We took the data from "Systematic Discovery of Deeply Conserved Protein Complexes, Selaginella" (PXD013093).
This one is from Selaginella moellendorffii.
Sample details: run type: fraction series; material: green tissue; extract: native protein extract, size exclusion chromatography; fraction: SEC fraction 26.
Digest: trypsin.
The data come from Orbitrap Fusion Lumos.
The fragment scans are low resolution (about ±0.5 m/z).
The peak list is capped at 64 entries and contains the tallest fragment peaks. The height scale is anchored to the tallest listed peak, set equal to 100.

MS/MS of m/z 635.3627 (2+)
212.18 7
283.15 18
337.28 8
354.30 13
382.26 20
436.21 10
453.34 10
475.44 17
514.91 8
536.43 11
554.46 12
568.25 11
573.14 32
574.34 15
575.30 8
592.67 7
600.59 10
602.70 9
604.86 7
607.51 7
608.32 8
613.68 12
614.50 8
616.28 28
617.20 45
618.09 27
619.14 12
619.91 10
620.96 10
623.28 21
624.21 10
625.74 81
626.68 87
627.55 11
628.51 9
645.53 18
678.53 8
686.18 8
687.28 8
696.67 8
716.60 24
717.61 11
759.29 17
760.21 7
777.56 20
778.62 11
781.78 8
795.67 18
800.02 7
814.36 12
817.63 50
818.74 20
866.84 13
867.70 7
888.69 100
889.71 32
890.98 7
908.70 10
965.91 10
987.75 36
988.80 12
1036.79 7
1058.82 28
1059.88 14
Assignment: PNAVATAAVLQSK (almost certain)
PTMs: none
Precursor mass error: +1.6 ppm
Explained intensity: 55%
Cleavages seen: 9 of 12
Observed mass: 1268.711 Da
Termini: one end was not made by the enzyme
Order not fixed by the main ion series: P1-N2, A8-V9, S12-K13
Peak annotations: 888.69 = y9, 626.68 = precursor-H2O(2+), 817.63 = y8, 987.75 = y10, 889.71 = y9+i, 1058.82 = y11, 716.60 = y7, 382.26 = b4, 818.74 = y8+i, 777.56 = b9-H2O, 645.53 = y6, 795.67 = b9, 283.15 = b3, 475.44 = y4, 1059.88 = y11+i, 354.30 = a4, 988.80 = y10+i, 554.46 = b6, 717.61 = y7+i, 536.43 = b6-H2O, 778.62 = b9-H2O+i, 453.34 = b5, 908.70 = b10, 678.53 = b8-H2O, 608.32 = b7-NH3, 212.18 = b2, 607.51 = b7-H2O, 1036.79 = b11